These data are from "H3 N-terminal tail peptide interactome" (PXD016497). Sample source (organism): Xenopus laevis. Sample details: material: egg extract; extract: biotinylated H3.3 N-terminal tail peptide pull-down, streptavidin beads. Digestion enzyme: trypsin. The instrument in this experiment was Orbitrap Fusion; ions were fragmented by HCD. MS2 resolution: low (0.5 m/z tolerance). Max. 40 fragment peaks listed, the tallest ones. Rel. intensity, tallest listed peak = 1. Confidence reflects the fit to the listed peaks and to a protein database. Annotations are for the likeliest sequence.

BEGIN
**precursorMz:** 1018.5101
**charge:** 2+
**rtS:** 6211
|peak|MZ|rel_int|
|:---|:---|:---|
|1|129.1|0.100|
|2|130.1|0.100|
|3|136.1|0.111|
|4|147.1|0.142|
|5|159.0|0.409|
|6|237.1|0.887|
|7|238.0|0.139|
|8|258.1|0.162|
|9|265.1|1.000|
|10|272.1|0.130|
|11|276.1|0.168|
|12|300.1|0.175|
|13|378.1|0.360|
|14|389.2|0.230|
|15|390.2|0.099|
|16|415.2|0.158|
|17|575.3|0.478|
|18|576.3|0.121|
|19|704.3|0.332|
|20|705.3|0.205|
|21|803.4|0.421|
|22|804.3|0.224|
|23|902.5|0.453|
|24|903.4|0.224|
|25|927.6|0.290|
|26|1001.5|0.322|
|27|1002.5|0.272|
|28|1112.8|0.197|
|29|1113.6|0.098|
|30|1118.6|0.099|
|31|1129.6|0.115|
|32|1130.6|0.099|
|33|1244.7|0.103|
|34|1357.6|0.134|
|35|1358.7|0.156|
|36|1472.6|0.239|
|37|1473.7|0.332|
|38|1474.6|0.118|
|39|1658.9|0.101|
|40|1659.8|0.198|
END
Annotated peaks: y1-H2O+ = 129.1, y1-NH3+ = 130.1, Imm-Y = 136.1, y1+ = 147.1, Imm-W = 159.0, a2+ = 237.1, y2-H2O+ = 258.1, b2+ = 265.1, y2+ = 276.1, b3+ = 378.1, y3+ = 389.2, y4+ = 575.3, y4+ M+1 = 576.3, y5+ = 704.3, y6+ = 803.4, y6+ M+1 = 804.3, y7+ = 902.5, y7+ M+1 = 903.4, y8+ = 1001.5, y9+ = 1129.6, y9+ M+1 = 1130.6, y11+ = 1357.6, y12+ = 1472.6, y13+ = 1658.9
Assignment: TYLWDNNQVVVEWLEK
Chance of being right: 99%
Modified residues: none
Formula: C95H138N22O28
Monoisotopic mass: 2035.0051 Da
Precursor mass error: +0.3 ppm
Backbone bonds with an ion: 13 of 15
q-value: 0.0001
Measured neutral mass: 2035.006 Da